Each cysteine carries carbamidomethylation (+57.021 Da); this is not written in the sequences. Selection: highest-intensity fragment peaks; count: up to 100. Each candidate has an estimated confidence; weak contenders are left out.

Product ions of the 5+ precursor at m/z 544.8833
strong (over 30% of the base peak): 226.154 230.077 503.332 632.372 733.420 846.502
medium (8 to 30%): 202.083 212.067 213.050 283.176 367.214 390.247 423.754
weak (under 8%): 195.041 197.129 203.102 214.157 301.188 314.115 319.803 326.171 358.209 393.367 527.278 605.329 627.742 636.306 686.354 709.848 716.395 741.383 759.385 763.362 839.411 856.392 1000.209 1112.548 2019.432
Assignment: DNFGPKPVEAGKEYDVQITEISRK (very likely)
Molecular formula: C120H190N32O40
Monoisotopic mass: 2719.3817 Da
Mass error: -0.6 ppm
Backbone bonds with an ion: 7 of 23
Measured neutral mass: 2719.380 Da
Stretches of unproven order: D1-N2, F3-G11, K12-Q17, S22-K24
Ion assignments: 733.420: y6; 632.372: y5; 230.077: b2; 846.502: y7; 226.154: int(PK); 503.332: y4; 390.247: y3; 283.176: int(GPK); 212.067: b2-H2O; 202.083: a2; 423.754: y7++; 367.214: y6++; 213.050: b2-NH3; 326.171: int(PVE); 197.129: int(PV); 716.395: y6-NH3; 1112.548: b11; 358.209: y6-H2O++

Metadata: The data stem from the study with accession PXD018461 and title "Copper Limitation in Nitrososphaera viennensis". Organism of origin: Nitrososphaera viennensis EN76. Sample conditions: strain: EN76; material: cells; treatment: copper limitation (TETA chelator); time: 13 days; extract: TRIzol protein extract. Protease used: trypsin. What were the spectra measured on? Q Exactive Plus. The peak lists were processed by MaxQuant, which moves fragments of known charge to their 1+ m/z.